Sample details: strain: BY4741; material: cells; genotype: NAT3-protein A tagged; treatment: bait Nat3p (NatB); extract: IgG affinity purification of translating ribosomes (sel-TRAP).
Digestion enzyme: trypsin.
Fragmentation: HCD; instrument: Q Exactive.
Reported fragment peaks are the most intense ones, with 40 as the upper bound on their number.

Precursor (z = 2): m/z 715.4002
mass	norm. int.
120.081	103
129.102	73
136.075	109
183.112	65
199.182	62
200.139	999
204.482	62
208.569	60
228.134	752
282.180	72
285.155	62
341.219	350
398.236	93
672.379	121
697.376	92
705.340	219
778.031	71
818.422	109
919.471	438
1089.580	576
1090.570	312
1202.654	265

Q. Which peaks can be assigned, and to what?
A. y1-18 129.102, a2 200.139, b2 228.134, b3 341.219, b4 398.236, y6 705.340, y7 818.422, y8 919.471, y10 1089.580, y11 1202.654

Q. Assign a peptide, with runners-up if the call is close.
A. NLIGITIENIDSK, 0.99

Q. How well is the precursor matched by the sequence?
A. The m/z calculates to 715.3985, so the error is +2.4 ppm.

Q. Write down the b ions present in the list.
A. b2, b3 and b4.

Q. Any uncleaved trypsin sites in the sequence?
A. No missed sites.

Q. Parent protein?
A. Regulatory protein SWI4 (SWI4, P25302), residues 1069 to 1081.